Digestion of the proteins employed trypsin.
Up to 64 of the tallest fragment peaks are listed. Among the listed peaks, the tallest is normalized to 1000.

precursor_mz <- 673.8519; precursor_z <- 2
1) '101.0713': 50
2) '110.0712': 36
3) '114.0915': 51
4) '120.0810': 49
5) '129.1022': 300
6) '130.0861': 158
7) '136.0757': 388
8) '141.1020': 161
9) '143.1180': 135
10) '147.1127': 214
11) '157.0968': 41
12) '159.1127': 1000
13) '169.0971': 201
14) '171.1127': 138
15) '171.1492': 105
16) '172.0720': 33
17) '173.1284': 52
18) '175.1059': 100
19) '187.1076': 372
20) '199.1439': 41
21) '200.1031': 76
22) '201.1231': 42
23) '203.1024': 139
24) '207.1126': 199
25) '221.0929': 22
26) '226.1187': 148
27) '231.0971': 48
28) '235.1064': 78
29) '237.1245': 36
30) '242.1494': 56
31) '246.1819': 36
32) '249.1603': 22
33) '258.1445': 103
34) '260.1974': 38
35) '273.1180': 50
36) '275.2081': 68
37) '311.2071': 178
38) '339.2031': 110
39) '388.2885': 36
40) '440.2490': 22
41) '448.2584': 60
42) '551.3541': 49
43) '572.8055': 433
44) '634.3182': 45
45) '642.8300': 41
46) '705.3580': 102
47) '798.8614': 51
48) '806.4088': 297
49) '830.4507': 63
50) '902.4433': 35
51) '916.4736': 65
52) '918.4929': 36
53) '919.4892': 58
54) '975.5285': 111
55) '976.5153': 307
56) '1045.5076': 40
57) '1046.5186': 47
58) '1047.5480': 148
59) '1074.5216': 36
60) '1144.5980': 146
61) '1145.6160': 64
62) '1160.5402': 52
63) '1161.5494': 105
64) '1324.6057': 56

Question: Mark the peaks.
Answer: 147.11 = y1 +K; 246.18 = y2 +V; 448.26 = y4 +AM; 634.32 = y6 +AD; 705.36 = y7 +A; 806.41 = y8 +T; 919.49 = y9 +I; 976.52 = y10 +G; 1047.55 = y11 +A; 1144.60 = y12 +P; 572.81 = y12²⁺; 203.10 = b2 +TT; 129.10 = y1-H2O; 130.09 = y1-NH3; 175.11 = a2; 226.12 = internal PAG; 242.15 = internal AGI; 339.20 = internal PAGI; 440.25 = internal PAGIT

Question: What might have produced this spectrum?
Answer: TTPAGITAADAMVK
Est. probability: 99%

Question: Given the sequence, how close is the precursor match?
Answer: A theoretical m/z of 673.8529 puts the error at -1.4 ppm.

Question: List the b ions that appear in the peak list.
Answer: b2.

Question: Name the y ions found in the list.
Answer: y1, y2, y4, y6, y7, y8, y9, y10, y11 and y12.